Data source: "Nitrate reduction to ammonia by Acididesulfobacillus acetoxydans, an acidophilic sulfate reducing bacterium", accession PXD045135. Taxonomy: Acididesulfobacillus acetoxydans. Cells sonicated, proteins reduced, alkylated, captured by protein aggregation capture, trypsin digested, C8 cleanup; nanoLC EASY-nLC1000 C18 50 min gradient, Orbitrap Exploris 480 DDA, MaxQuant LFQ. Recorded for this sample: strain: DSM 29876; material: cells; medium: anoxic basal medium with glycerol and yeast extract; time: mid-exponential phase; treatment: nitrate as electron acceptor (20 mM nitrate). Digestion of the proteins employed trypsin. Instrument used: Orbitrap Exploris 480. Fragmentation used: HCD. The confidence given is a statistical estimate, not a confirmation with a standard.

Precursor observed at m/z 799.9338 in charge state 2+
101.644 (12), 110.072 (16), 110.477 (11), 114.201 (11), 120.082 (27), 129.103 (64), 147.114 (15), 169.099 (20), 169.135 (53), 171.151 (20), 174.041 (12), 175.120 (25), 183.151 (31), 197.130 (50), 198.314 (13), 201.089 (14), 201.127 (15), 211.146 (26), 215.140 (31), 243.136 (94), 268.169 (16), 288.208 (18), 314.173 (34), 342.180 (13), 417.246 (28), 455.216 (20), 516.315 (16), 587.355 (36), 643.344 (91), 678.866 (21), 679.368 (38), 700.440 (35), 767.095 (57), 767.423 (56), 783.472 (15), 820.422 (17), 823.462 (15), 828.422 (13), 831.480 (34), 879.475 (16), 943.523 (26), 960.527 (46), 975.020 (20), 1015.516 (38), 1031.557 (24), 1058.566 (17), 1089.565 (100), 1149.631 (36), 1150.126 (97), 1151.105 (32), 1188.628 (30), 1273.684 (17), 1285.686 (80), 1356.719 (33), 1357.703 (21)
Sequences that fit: {"IEAPVEEMLAVLER": "99%"}
Modifications: none; Elemental formula: C70H119N17O23S; Monoisotopic mass: 1597.8385 Da; Backbone bonds with an ion: 11 of 13; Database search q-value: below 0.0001; Protein: Protein tex (DEACI_0626, A0A8S0WX42); Precursor neutral mass: 1597.853 Da; Order not shown by the fragments: I1-E2, L12-E13
Fragment annotation: {"y1": 175.12, "y3": 417.25, "y4": 516.32, "y5": 587.36, "y6": 700.44, "y7": 831.48, "y8": 960.53, "y9": 1089.57, "y10": 1188.63, "y11": 1285.69, "y11^2": 643.34, "y12": 1356.72, "y12^2": 678.87, "b2": 243.14, "b3": 314.17, "a2": 215.14, "internal AP": 169.10, "internal PV-CO": 169.14, "internal PV": 197.13, "internal EA": 201.09, "internal APV": 268.17, "internal PVEE": 455.22}